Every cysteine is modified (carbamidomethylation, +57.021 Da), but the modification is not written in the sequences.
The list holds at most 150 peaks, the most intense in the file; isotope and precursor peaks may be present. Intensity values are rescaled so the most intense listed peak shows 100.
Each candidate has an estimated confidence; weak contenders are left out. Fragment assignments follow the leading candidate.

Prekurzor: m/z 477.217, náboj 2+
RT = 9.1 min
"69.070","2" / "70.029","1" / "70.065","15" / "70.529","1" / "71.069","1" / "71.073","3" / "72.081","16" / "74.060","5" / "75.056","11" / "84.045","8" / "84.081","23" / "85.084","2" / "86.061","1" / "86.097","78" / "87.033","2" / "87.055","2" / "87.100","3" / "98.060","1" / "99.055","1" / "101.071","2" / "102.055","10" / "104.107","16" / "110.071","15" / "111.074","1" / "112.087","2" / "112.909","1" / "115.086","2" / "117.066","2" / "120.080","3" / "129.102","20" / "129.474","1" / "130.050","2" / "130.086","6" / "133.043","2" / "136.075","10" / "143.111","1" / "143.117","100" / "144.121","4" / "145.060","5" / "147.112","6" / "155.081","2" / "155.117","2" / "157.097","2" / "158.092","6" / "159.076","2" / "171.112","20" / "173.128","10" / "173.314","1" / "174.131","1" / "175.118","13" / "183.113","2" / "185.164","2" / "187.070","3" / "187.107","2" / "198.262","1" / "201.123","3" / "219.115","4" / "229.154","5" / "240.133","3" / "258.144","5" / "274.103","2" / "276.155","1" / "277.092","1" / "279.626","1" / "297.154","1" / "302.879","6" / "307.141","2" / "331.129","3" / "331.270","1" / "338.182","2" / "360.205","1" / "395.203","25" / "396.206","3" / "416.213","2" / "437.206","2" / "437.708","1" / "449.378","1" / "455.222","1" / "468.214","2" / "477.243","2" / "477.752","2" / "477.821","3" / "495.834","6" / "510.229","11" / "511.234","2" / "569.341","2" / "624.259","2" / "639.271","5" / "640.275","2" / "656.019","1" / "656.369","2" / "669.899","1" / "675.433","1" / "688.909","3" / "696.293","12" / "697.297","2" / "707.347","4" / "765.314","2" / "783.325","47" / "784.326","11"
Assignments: a2 at 143.117, immonium L/I at 86.097, y7 at 783.325, y3 at 395.203, b2 at 171.112, y1 at 175.118, y6 at 696.293, y4 at 510.229, y7 isotope at 784.326, IS-CO internal at 173.128, immonium Y at 136.075, immonium E at 102.055, immonium E-H2O at 84.045, y1-NH3 at 158.092, SG internal at 145.060, y5 at 639.271, b3 at 258.144, a2 isotope at 144.121, IS internal at 201.123, immonium L/I isotope at 87.100, b3-H2O at 240.133, y3 isotope at 396.206, GE internal at 187.070, prec-H2O^2+ at 468.214, SG-CO internal at 117.066, IS-H2O internal at 183.113, immonium R-NH3 at 112.087, y6 isotope at 697.297, y4 isotope at 511.234, y2 at 338.182, GE-CO internal at 159.076, y5 isotope at 640.275, SGE internal at 274.103, y7-H2O at 765.314, b4-H2O at 297.154, IS-CO internal isotope at 174.131
Best match: GISGEDGYR
Probability correct: 99%
Mods: none; Molecular formula: C39H60N12O16; Monoisotopic mass: 952.4250 Da; Intensity explained: 63%; Backbone bonds with an ion: 7 of 8; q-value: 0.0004; Protein's organism: Mus musculus; Residues whose order the peaks leave open: G1-I2

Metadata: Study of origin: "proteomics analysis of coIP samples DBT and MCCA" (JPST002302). This sample is of Mus musculus origin. Recorded for this sample: genotype: wild type; treatment: anti-MCCA antibody pull-down. The digesting enzyme was trypsin. The instrument was Q Exactive, and the fragmentation method was HCD.